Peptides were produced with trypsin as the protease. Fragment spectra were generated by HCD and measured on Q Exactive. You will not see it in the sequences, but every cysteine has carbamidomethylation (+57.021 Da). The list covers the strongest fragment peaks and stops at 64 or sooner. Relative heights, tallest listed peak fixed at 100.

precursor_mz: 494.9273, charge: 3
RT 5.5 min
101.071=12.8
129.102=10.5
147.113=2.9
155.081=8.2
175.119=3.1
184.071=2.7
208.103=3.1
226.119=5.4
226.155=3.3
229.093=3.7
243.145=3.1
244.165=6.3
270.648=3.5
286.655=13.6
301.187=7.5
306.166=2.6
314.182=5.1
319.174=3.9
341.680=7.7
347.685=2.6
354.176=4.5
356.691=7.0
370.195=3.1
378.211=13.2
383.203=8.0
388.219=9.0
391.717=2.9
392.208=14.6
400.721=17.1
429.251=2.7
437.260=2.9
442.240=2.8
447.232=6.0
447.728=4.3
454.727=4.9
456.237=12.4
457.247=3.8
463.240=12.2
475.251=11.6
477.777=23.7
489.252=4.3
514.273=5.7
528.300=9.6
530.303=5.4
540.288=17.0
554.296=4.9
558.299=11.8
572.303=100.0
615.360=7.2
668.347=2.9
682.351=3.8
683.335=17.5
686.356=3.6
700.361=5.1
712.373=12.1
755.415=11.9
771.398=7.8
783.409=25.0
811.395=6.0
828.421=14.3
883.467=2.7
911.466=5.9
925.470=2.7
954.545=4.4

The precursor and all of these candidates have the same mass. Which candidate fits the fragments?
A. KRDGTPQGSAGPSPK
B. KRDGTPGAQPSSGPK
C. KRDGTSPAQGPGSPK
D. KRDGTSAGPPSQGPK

(B)
The matched b and y ions number 10 for A, 20 for B, 7 for C and 8 for D.

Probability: 0.99
Annotation:
mz,ion
147.113,y1+
244.165,y2+
301.187,y3+
388.219,y4+
475.251,y5+
572.303,y6+
286.655,y6++
700.361,y7+
771.398,y8+
828.421,y9+
925.470,y10+
463.240,y10++
457.247,b4+
558.299,b5+
712.373,b7+
356.691,b7++
783.409,b8+
392.208,b8++
911.466,b9+
456.237,b9++
129.102,y1-H2O+
226.155,y2-H2O+
554.296,y6-H2O+
682.351,y7-H2O+
683.335,y7-NH3+
341.680,y7-H2O++
811.395,y9-NH3+
454.727,y10-NH3++
383.203,b3-NH3+
540.288,b5-H2O+
270.648,b5-H2O++
319.174,b6-H2O++
347.685,b7-H2O++
447.232,b9-H2O++
447.728,b9-NH3++
530.303,a5+
755.415,a8+
883.467,a9+
489.252,p-NH3+++
155.081,PG internal
226.119,QP internal
354.176,PGAQ internal
101.071,immonium Q